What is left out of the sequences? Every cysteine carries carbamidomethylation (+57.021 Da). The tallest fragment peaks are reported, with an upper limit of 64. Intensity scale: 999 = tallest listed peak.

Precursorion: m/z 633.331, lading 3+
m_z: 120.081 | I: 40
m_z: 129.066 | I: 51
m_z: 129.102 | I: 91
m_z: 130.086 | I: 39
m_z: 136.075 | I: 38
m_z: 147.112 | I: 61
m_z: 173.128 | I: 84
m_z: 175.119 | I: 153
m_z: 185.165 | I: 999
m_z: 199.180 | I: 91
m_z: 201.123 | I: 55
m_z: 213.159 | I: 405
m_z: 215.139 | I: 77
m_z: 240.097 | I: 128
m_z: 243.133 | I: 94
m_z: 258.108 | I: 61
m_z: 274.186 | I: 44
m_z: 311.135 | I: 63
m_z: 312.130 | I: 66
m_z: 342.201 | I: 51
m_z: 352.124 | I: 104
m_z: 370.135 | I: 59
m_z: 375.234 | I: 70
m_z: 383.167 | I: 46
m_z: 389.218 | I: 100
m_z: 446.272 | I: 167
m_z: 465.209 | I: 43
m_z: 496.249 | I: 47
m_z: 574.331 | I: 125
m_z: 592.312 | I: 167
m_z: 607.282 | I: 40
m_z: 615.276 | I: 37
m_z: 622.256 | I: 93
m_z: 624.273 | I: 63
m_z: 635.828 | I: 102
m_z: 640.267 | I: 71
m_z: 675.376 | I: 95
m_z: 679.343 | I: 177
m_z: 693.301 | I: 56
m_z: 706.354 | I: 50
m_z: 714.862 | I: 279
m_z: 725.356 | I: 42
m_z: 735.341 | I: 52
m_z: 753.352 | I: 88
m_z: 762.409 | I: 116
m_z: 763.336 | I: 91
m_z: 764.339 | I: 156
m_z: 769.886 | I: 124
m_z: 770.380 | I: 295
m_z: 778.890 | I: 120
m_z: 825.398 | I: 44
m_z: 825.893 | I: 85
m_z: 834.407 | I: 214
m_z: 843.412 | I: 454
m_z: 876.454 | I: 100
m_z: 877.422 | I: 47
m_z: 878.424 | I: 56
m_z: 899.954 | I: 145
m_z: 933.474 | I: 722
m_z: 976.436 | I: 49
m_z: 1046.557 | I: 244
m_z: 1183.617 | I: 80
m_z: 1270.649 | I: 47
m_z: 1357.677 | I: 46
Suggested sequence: VLEQASSHIGNSTQATVR
Reliability: 99%
PTMs: none
Calculated monoisotopic mass: 1896.9654 Da
Bond coverage: 17 of 17
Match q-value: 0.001
Taxon: Homo sapiens
Order not fixed by the main ion series: none
Fragment ions:
m_z: 120.081 | I: 40 | assignment: ?
m_z: 129.066 | I: 51 | assignment: ?
m_z: 129.102 | I: 91 | assignment: ?
m_z: 130.086 | I: 39 | assignment: ?
m_z: 136.075 | I: 38 | assignment: ?
m_z: 147.112 | I: 61 | assignment: ?
m_z: 173.128 | I: 84 | assignment: internal TV-28
m_z: 175.119 | I: 153 | assignment: y1
m_z: 185.165 | I: 999 | assignment: a2
m_z: 199.180 | I: 91 | assignment: ?
m_z: 201.123 | I: 55 | assignment: internal TV
m_z: 213.159 | I: 405 | assignment: b2
m_z: 215.139 | I: 77 | assignment: internal LE-28
m_z: 240.097 | I: 128 | assignment: internal EQ-18
m_z: 243.133 | I: 94 | assignment: internal LE
m_z: 258.108 | I: 61 | assignment: internal EQ
m_z: 274.186 | I: 44 | assignment: y2
m_z: 311.135 | I: 63 | assignment: ?
m_z: 312.130 | I: 66 | assignment: internal SSH
m_z: 342.201 | I: 51 | assignment: b3
m_z: 352.124 | I: 104 | assignment: ?
m_z: 370.135 | I: 59 | assignment: ?
m_z: 375.234 | I: 70 | assignment: y3
m_z: 383.167 | I: 46 | assignment: internal ASSH
m_z: 389.218 | I: 100 | assignment: ?
m_z: 446.272 | I: 167 | assignment: y4
m_z: 465.209 | I: 43 | assignment: ?
m_z: 496.249 | I: 47 | assignment: ?
m_z: 574.331 | I: 125 | assignment: y5
m_z: 592.312 | I: 167 | assignment: y11(2+)
m_z: 607.282 | I: 40 | assignment: ?
m_z: 615.276 | I: 37 | assignment: ?
m_z: 622.256 | I: 93 | assignment: ?
m_z: 624.273 | I: 63 | assignment: ?
m_z: 635.828 | I: 102 | assignment: y12(2+)
m_z: 640.267 | I: 71 | assignment: ?
m_z: 675.376 | I: 95 | assignment: y6
m_z: 679.343 | I: 177 | assignment: y13(2+)
m_z: 693.301 | I: 56 | assignment: ?
m_z: 706.354 | I: 50 | assignment: y14-17(2+)
m_z: 714.862 | I: 279 | assignment: y14(2+)
m_z: 725.356 | I: 42 | assignment: ?
m_z: 735.341 | I: 52 | assignment: ?
m_z: 753.352 | I: 88 | assignment: ?
m_z: 762.409 | I: 116 | assignment: y7
m_z: 763.336 | I: 91 | assignment: ?
m_z: 764.339 | I: 156 | assignment: ?
m_z: 769.886 | I: 124 | assignment: y15-18(2+)
m_z: 770.380 | I: 295 | assignment: y15-17(2+)
m_z: 778.890 | I: 120 | assignment: y15(2+)
m_z: 825.398 | I: 44 | assignment: ?
m_z: 825.893 | I: 85 | assignment: ?
m_z: 834.407 | I: 214 | assignment: b8-18
m_z: 843.412 | I: 454 | assignment: y16(2+)
m_z: 876.454 | I: 100 | assignment: y8
m_z: 877.422 | I: 47 | assignment: ?
m_z: 878.424 | I: 56 | assignment: ?
m_z: 899.954 | I: 145 | assignment: y17(2+)
m_z: 933.474 | I: 722 | assignment: y9
m_z: 976.436 | I: 49 | assignment: ?
m_z: 1046.557 | I: 244 | assignment: y10
m_z: 1183.617 | I: 80 | assignment: y11
m_z: 1270.649 | I: 47 | assignment: y12
m_z: 1357.677 | I: 46 | assignment: y13

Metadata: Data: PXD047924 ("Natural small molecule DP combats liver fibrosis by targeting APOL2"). The sample originates from Homo sapiens. Sample details: strain: LX-2; material: hepatic stellate cells (live-cell labeling); comparison: 20 µM DP-PT probe versus 20 µM DP-PT probe plus 100 µM DP. The proteins were cleaved with trypsin. Acquisition details: instrument Q Exactive, fragmentation HCD.